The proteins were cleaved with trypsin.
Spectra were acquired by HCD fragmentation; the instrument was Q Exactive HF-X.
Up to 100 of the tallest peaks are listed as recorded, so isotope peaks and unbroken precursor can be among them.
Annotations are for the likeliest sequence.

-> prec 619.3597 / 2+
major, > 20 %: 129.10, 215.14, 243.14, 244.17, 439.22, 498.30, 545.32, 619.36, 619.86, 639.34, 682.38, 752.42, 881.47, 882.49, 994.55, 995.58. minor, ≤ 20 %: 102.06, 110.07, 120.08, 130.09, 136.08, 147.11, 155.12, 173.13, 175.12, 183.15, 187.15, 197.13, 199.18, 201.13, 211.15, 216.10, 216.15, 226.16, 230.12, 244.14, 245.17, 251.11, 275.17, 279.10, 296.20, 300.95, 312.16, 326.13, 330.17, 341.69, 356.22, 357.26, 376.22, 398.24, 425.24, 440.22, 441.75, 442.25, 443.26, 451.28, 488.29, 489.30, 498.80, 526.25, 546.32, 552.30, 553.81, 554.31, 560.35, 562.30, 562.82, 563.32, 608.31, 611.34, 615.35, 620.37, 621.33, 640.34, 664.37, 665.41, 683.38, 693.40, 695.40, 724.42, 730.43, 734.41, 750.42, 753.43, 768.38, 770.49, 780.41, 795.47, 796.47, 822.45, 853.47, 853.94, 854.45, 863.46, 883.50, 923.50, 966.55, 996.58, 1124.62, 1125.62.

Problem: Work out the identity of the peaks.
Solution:
| m/z | ion |
|---|---|
| 147.11 | y1 |
| 244.17 | y2 |
| 357.26 | y3 |
| 488.29 | y4 |
| 545.32 | y5 |
| 682.38 | y6 |
| 341.69 | y6++ |
| 795.47 | y7 |
| 398.24 | y7++ |
| 882.49 | y8 |
| 441.75 | y8++ |
| 995.58 | y9 |
| 498.30 | y9++ |
| 1124.62 | y10 |
| 562.82 | y10++ |
| 243.14 | b2 |
| 356.22 | b3 |
| 443.26 | b4 |
| 693.40 | b6 |
| 750.42 | b7 |
| 881.47 | b8 |
| 994.55 | b9 |
| 129.10 | y1-H2O |
| 130.09 | y1-NH3 |
| 226.16 | y2-H2O |
| 553.81 | y10-H2O++ |
| 425.24 | b4-H2O |
| 863.46 | b8-H2O |
| 215.14 | a2 |
| 665.41 | a6 |
| 853.47 | a8 |
| 966.55 | a9 |
| 619.36 | p++ |
| 173.13 | int(LS-CO) |
| 183.15 | int(LP-CO) |
| 201.13 | int(LS) |
| 211.15 | int(LP) |
| 312.16 | int(ELS-H2O) |
| 326.13 | int(HGM) |
| 330.17 | int(ELS) |
| 439.22 | int(IHGM) |
| 451.28 | int(LSIH) |
| 102.06 | Imm-E |
| 110.07 | Imm-H |
| 216.15 | a2 iso1 |
| 244.14 | b2 iso1 |
| 245.17 | y2 iso1 |
| 440.22 | int(IHGM) iso1 |
| 442.25 | y8++ iso1 |
| 498.80 | y9++ iso1 |
| 546.32 | y5 iso1 |
| 554.31 | y10-H2O++ iso1 |
| 563.32 | y10++ iso1 |
| 619.86 | p++ iso1 |
| 620.37 | p++ iso2 |
| 683.38 | y6 iso1 |
| 796.47 | y7 iso1 |
| 883.50 | y8 iso1 |
| 996.58 | y9 iso1 |
| 1125.62 | y10 iso1 |

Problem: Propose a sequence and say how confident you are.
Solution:
1. LELSIHGMLPK | 0.99

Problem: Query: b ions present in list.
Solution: b2, b3, b4, b6, b7, b8 and b9.

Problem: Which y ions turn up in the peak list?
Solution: y1, y2, y3, y4, y5, y6, y7, y8, y9 and y10.

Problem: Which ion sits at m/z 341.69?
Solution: The ion observed at m/z 341.69 is y6++. It represents the last 6 residues (HGMLPK), charge 2+.